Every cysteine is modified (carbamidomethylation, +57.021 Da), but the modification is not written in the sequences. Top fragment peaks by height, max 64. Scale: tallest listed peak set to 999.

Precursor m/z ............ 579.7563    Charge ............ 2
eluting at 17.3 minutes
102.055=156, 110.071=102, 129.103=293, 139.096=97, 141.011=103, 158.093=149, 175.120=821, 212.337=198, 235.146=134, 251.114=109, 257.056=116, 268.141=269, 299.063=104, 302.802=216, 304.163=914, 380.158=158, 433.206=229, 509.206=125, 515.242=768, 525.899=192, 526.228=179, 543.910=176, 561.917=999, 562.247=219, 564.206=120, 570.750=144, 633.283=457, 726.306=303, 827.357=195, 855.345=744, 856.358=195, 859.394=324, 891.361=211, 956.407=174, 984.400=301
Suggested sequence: [Gln->pyro-Glu]-QREEAEEER, near certain, 99%
Mods: cyclisation to pyroglutamate on the N-terminus
Calculated monoisotopic mass: 1157.4949 Da
Mass error: +2.7 ppm
Share of listed intensity explained: 65%
Bond coverage: 6 of 8
From protein: Family with sequence similarity 171, member B (Fam171b, D3ZTG3)
Protein positions: 55-63
Stretches of unproven order: Q1-R2
Ions assigned: E immonium at 102.055; y1-NH3 at 158.093; y1 at 175.120; b2-NH3 at 251.114; b2 at 268.141; y2 at 304.163; b3-NH3 at 380.158; y3 at 433.206; b4-NH3 at 509.206; y8-H2O^2 at 515.242; b4 at 526.228; y4 at 562.247; prec-H2O^2 at 570.750; y5 at 633.283; b6 at 726.306; a7 at 827.357; b7 at 855.345; y7 at 891.361; b8 at 984.400

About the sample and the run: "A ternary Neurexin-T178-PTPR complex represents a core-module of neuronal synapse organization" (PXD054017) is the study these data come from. The study covers Mus musculus and Rattus norvegicus. Digestion: trypsin. Tandem mass spectra were obtained by HCD.